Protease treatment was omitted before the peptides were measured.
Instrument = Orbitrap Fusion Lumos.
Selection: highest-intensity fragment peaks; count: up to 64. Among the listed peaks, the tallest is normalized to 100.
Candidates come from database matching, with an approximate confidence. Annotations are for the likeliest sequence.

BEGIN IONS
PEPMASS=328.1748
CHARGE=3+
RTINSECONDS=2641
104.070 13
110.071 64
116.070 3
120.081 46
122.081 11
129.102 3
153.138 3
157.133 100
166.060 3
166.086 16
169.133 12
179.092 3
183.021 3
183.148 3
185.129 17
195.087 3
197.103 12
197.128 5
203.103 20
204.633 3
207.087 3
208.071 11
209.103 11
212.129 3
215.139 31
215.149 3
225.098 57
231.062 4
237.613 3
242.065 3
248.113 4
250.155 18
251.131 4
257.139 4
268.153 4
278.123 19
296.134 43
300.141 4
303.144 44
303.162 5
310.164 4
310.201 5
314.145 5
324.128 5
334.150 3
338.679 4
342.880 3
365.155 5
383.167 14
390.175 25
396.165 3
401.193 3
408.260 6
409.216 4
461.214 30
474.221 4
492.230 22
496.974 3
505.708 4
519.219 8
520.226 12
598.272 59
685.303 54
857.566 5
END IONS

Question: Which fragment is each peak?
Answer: a2 at 157.13, imm. H at 110.07, y5 at 598.27, int SH at 225.10, y6 at 685.30, imm. F at 120.08, y2 at 303.14, int SHA at 296.13, y4 at 461.21, y3 at 390.18, int SHA-H2O at 278.12, b2 at 185.13, y1 at 166.09, int SHAS at 383.17, int SH-CO at 197.10, int HA at 209.10, b8++ at 409.22, int SH-H2O at 207.09, y6-H2O++ at 334.15

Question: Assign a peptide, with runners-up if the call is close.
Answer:
#1 LAISHASHF - secure, 99%

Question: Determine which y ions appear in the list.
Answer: y1, y2, y3, y4, y5 and y6.

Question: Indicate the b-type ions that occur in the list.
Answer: b2 and b8.

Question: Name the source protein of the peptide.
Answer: Dual E2 ubiquitin-conjugating enzyme/E3 ubiquitin-protein ligase BIRC6 (BIRC6, Q9NR09), residues 1761 to 1769.